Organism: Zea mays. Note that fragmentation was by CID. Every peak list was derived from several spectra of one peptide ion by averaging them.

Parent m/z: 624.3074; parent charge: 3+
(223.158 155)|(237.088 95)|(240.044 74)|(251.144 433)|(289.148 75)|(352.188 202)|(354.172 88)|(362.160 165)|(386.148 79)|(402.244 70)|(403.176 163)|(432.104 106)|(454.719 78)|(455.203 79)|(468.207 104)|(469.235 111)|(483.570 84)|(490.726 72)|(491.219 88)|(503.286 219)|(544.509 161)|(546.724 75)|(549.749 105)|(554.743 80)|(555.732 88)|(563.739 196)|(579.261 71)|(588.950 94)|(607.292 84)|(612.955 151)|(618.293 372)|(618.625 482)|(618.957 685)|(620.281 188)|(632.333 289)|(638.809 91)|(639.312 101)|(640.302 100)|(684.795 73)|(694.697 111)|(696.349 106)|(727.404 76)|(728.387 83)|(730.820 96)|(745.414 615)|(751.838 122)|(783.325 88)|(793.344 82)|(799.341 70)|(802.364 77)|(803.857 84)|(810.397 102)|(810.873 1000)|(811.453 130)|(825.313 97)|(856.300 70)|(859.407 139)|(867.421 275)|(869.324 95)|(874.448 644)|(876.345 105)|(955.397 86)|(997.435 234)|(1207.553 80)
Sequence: HLTENC(cam)NKELETINR
Probability correct: 99%
Mods: carbamidomethylation on C6 | Calculated mass: 1869.9003 Da | Backbone bonds with an ion: 10 of 14 | Residues whose order the peaks leave open: E4-N5, C6-N7, I13-R15
Annotated peaks: 810.87: y(13) 2+ | 618.96: prec-NH3 3+ isotope | 874.45: y(7) | 745.41: y(6) | 618.63: prec-NH3 3+ | 251.14: b(2) | 618.29: prec-H2O 3+ | 632.33: y(5) | 867.42: y(14) 2+ | 997.44: b(8) | 503.29: y(4) | 352.19: b(3) | 563.74: b(9) 2+ | 620.28: b(10) 2+ | 223.16: a(2) | 751.84: y(12)-NH3 2+ | 639.31: y(10) 2+ isotope | 869.32: b(7) | 638.81: y(10) 2+ | 491.22: b(8)-NH3 2+ isotope | 783.33: b(13)-NH3 2+ | 728.39: y(6)-NH3 | 554.74: b(9)-H2O 2+ | 802.36: y(13)-NH3 2+ | 727.40: y(6)-H2O | 289.15: b(5)-H2O 2+ | 684.80: b(11) 2+ | 490.73: b(8)-NH3 2+ | 402.24: y(3)